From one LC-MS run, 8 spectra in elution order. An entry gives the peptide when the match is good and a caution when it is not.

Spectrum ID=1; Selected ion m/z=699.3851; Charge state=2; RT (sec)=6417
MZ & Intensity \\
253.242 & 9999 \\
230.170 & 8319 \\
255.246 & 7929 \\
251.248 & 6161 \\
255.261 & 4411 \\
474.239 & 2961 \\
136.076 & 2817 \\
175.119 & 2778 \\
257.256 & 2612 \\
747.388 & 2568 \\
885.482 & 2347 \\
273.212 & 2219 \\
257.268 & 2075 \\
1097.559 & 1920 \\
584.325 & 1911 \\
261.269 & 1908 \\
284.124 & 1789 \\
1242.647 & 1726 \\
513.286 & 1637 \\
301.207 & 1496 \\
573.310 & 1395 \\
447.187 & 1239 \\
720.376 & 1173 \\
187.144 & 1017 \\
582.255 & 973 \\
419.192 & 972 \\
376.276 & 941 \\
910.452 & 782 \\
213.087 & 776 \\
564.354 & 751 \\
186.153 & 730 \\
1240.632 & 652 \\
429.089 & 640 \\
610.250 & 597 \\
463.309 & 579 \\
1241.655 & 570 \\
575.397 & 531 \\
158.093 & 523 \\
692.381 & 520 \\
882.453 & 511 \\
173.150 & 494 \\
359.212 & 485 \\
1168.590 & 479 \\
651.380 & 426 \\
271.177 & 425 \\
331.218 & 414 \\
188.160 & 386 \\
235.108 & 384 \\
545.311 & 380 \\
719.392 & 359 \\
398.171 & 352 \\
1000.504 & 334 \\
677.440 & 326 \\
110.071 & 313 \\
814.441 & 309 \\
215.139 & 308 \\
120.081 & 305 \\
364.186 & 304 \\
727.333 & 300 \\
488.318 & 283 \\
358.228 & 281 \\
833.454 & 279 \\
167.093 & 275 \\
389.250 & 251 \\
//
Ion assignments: y_1 +R (175.119); y_3 +TL (389.250); y_4 +V (488.318); y_5 +Y (651.380); y_6 +Y (814.441); y_7 +A (885.482); y_8 +D (1000.504); y_9 +P (1097.559); b_1 +[+229.1629]-A (301.207); b_3 +PD (513.286); b_4 +A (584.325); b_5 +Y (747.388); b_6 +Y (910.452); y_1-17 (158.093); y_2-17 (271.177); a_1 (273.212); a_5 (719.392); a_6 (882.453); PDA internal (284.124); YVT internal (364.186); AYY internal (398.171); PDAY internal (447.187); PDAYY internal (610.250); imm. Y (136.076); tag ion (230.170)
Ranking: {"[+229.1629]-APDAYYVTLR": "secure, 99%"}
Mods: a TMT 6/10/11-plex tag on the N-terminus

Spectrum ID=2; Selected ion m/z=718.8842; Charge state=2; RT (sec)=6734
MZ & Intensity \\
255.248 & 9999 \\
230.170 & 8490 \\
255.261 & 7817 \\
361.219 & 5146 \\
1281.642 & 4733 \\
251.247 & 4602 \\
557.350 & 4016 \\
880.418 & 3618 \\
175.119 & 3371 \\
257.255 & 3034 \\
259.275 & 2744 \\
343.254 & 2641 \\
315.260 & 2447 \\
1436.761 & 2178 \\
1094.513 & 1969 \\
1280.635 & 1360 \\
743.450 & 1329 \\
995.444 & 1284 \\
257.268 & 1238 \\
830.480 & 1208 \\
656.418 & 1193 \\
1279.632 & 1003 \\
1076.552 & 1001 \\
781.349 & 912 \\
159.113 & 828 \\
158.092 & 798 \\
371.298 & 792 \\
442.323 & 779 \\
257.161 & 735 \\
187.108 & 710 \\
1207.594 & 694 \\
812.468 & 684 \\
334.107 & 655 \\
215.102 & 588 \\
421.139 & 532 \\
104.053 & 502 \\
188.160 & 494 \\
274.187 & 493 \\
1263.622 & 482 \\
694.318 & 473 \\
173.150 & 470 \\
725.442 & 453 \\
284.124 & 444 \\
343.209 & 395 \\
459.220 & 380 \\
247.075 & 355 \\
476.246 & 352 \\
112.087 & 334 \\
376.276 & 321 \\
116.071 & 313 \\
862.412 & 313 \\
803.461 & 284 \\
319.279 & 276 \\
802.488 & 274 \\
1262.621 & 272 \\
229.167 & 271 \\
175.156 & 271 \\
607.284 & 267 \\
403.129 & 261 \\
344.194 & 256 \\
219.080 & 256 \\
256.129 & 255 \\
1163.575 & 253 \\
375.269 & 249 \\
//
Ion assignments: y_1 +R (175.119); y_2 +V (274.187); y_3 +S (361.219); y_4 +D (476.246); y_5 +M (607.284); y_6 +S (694.318); y_7 +S (781.349); y_8 +V (880.418); y_9 +D (995.444); y_10 +V (1094.513); b_1 +[+229.1629]-I (343.254); b_2 +V (442.323); b_3 +D (557.350); b_4 +V (656.418); b_5 +S (743.450); b_6 +S (830.480); b_8 +MD (1076.552); b_9 +S (1163.575); y_1-17 (158.092); y_2-17 (257.161); y_3-18 (343.209); y_3-17 (344.194); y_4-17 (459.220); y_8-18 (862.412); b_5-18 (725.442); b_6-18 (812.468); a_1 (315.260); a_6 (802.488); p (1436.761); SMD internal (334.107); SSMD internal (421.139); imm. M (104.053); imm. R-17 (112.087); tag ion (230.170)
Ranking: {"[+229.1629]-IVDVSSMDSVR": "favoured, 75%"}

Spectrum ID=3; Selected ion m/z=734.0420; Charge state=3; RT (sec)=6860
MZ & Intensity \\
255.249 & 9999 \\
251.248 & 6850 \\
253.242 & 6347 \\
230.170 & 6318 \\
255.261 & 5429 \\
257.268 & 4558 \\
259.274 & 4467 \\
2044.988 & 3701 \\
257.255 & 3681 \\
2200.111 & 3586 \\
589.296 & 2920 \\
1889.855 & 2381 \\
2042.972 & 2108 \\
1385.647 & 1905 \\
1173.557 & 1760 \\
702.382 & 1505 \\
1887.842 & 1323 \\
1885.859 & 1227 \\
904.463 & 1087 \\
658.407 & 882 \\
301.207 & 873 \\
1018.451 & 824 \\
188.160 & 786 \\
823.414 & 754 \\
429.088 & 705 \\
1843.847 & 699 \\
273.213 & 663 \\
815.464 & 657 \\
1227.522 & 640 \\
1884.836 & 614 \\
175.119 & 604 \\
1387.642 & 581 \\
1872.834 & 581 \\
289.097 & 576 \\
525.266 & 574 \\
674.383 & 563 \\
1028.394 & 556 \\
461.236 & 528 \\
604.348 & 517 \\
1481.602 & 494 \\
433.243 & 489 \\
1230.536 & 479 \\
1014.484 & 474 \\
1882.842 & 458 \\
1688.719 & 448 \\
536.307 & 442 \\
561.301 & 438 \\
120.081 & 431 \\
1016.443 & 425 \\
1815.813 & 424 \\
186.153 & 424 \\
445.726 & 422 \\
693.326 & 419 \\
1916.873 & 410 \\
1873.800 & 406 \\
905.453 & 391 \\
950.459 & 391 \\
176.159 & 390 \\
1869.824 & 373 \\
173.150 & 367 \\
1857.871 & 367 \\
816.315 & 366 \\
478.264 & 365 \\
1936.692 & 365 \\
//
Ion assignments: y_2 +C[+57.0215]K[+229.1629] (536.307); y_5 +SAE (823.414); y_10 (1385.647); y_10^2 (693.326); y_14^2 (950.459); b_1 +[+229.1629]-A (301.207); b_2 +C[+57.0215] (461.236); b_3 +Q (589.296); b_4 +L (702.382); b_5 +I (815.464); a_1 (273.213); a_2 (433.243); a_3 (561.301); a_4 (674.383); p (2200.111); tag ion (230.170)
Ranking: {"[+229.1629]-AC[+57.0215]QLIPDQSLSAEC[+57.0215]K[+229.1629] plus a sodium ion in place of a proton (+21.982 Da), site not determined": "uncertain, 40%"}

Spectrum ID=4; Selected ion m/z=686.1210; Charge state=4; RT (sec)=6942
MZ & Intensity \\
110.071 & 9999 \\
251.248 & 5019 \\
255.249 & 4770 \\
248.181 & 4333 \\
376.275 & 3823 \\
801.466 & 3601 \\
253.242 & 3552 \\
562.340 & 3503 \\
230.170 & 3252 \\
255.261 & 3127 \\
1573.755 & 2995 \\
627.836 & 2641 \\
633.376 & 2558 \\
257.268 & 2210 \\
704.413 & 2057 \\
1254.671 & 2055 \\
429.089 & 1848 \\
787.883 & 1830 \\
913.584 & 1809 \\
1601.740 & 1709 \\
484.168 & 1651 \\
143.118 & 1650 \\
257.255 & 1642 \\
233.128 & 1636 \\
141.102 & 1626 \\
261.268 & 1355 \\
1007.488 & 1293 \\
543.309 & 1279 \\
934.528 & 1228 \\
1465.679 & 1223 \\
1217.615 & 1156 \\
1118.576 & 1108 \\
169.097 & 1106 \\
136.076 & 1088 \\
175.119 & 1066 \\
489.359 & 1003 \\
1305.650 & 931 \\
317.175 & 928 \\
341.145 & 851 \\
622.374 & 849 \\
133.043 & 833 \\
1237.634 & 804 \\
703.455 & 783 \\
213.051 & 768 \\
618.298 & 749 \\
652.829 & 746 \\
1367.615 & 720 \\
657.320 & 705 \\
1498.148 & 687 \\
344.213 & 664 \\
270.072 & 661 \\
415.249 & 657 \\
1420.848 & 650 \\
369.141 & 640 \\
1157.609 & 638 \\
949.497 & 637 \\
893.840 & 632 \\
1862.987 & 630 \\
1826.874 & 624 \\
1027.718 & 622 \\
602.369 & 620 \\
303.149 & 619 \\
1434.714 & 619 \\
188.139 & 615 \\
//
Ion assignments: y_1 +K[+229.1629] (376.275); y_3 +GE (562.340); y_4 +A (633.376); y_5 +A (704.413); y_6 +P (801.466); b_12 (1601.740); a_12 (1573.755); imm. H (110.071); imm. C(cam) (133.043); imm. Y (136.076); tag ion (230.170)
Ranking: {"[+229.1629]-PYEGSILEADC[+57.0215]HILIPAAGEK[+229.1629]": "probable, 90%"}
Mods: a TMT 6/10/11-plex tag on the N-terminus, carbamidomethylation on C11 and a TMT 6/10/11-plex tag on K21; Taxon: Cyprinodon variegatus

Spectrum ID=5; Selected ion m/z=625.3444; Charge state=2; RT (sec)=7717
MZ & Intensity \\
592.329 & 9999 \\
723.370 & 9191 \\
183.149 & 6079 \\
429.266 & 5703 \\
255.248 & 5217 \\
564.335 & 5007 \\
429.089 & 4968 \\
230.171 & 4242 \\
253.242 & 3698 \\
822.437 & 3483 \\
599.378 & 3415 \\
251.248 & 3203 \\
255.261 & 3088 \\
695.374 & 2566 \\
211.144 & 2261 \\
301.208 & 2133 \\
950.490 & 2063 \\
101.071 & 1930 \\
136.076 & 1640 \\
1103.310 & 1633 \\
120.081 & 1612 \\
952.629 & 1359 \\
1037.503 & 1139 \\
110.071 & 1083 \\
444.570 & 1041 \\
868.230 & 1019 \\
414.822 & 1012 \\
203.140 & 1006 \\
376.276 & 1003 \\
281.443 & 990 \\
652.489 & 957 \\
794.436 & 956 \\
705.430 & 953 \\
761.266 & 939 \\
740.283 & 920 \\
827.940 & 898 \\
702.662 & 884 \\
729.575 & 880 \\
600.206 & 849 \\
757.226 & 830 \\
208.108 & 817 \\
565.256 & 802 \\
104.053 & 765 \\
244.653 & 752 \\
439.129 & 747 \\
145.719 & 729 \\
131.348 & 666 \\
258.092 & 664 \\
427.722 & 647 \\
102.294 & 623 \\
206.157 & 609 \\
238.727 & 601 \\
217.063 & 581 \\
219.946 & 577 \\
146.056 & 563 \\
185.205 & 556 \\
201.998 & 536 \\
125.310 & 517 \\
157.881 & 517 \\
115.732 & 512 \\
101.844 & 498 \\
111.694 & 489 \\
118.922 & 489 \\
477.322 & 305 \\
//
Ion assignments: y_2 +LA (203.140); b_1 +[+229.1629]-A (301.208); b_2 +Q (429.266); b_3 +Y (592.329); b_4 +M (723.370); b_5 +V (822.437); b_6 +Q (950.490); a_3 (564.335); a_4 (695.374); imm. Q (101.071); imm. M (104.053); imm. Y (136.076); tag ion (230.171)
Ranking: {"[+229.1629]-AQYMVQPLA": "secure, 99%"}
Mods: a TMT 6/10/11-plex tag on the N-terminus

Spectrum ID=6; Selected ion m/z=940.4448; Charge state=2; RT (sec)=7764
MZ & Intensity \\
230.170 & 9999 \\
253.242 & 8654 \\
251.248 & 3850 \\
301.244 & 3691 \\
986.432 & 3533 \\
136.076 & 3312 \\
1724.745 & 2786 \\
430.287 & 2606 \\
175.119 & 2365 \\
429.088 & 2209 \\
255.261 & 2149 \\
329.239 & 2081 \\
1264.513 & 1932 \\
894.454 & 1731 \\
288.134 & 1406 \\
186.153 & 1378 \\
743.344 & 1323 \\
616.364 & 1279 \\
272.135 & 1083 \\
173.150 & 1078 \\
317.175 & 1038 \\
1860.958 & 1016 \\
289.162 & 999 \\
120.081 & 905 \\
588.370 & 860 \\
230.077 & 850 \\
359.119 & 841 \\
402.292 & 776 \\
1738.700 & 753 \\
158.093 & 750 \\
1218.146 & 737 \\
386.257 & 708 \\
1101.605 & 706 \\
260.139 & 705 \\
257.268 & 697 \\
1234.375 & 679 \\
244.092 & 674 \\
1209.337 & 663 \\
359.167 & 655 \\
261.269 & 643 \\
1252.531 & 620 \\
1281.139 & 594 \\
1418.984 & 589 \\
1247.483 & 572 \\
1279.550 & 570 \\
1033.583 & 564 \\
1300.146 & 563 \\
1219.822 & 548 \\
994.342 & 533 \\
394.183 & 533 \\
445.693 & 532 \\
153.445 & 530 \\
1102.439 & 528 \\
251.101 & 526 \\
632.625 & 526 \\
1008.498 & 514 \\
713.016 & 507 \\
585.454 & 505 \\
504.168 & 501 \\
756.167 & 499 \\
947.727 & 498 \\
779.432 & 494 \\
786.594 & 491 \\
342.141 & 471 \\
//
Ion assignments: y_1 +R (175.119); y_2 +N (289.162); y_6 (743.344); y_8 +NE (986.432); y_10 +YD (1264.513); b_1 +[+229.1629]-V (329.239); b_2 +T (430.287); b_3 +W (616.364); b_4 +Y (779.432); b_5 +D (894.454); b_6 +N (1008.498); y_1-17 (158.093); y_2-17 (272.135); y_3-17 (359.167); y_10-17 (1247.483); a_1 (301.244); a_2 (402.292); a_3 (588.370); DNE internal (359.119); imm. F (120.081); imm. Y (136.076); tag ion (230.170)
Ranking: {"[+229.1629]-VTWYDNEFGYSNR": "secure, 99%"}
Mods: a TMT 6/10/11-plex tag on the N-terminus; Taxon: Cyprinodon variegatus

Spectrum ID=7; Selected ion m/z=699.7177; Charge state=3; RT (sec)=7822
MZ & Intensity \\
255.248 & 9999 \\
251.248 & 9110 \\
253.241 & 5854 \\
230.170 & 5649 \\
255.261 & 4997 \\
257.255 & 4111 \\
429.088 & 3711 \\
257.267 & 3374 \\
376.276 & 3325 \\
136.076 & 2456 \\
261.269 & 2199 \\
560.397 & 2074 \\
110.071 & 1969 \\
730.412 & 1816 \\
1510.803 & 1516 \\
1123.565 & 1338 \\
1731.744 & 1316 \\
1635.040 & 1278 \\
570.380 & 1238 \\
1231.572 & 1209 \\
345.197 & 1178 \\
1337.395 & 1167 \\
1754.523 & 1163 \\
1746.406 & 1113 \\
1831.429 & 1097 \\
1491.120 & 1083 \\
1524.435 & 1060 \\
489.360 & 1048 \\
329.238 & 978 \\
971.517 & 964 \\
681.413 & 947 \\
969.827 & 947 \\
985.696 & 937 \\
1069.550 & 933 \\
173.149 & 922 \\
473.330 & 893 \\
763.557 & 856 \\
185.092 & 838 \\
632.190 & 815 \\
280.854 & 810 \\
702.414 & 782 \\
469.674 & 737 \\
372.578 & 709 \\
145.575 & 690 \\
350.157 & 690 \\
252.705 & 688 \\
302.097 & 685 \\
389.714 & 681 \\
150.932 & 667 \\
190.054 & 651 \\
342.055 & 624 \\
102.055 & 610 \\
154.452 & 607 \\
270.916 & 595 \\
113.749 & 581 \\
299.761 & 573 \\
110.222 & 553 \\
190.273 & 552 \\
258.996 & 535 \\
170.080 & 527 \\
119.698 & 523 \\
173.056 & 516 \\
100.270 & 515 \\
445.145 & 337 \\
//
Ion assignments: y_1 +K[+229.1629] (376.276); y_2 +L (489.360); y_3 +A (560.397); b_1 +[+229.1629]-V (329.238); b_4 +IAG (570.380); b_5 +C[+57.0215] (730.412); b_8 +YTE (1123.565); a_5 (702.414); imm. E (102.055); imm. Y (136.076); tag ion (230.170)
Ranking: {"[+229.1629]-VIAGC[+57.0215]YTEN[+0.9840]GEIALK[+229.1629]": "favoured, 75%"}

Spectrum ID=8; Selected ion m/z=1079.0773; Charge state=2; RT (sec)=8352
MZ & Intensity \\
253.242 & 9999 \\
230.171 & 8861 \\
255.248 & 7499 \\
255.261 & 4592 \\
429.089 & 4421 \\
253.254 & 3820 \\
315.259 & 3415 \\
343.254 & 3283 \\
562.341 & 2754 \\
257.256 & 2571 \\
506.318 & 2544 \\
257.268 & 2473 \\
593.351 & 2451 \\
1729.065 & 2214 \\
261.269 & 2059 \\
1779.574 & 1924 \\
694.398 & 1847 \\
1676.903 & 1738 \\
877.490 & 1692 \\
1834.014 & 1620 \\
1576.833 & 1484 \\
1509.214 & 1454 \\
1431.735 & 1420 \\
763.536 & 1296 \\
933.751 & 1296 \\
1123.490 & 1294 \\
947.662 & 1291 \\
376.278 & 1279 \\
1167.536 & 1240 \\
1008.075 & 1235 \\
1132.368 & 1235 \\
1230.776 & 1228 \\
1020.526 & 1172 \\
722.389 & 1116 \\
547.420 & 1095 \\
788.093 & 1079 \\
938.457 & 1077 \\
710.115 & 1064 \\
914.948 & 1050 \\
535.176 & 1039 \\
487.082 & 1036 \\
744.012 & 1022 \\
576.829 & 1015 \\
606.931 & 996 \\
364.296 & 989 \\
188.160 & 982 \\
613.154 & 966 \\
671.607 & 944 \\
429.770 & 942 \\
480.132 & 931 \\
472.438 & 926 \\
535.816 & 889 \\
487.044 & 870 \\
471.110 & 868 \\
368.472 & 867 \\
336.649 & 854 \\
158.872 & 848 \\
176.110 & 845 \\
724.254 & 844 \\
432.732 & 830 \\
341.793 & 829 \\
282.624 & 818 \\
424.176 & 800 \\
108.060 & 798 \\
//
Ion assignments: y_1 +K[+229.1629] (376.278); y_3 +GE (562.341); y_6 +LSN[+0.9840] (877.490); b_1 +[+229.1629]-L (343.254); b_2 +Y (506.318); b_3 +S (593.351); b_4 +E (722.389); b_8 (1020.526); a_1 (315.259); a_4 (694.398); tag ion (230.171)
Ranking: {"[+229.1629]-LYSEPSGGIFLSN[+0.9840]GEK[+229.1629]": "uncertain, 55%"}

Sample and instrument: Sample source (organism): Cyprinodon variegatus. Sample conditions: run type: fraction series; material: liver; sex: male; TMT mix: 5 ethinyl estradiol 100 ng/L pools and 5 solvent control (DMSO) pools; time: 7 days exposure. Cleaved with trypsin. MS/MS acquired on LTQ Orbitrap Elite.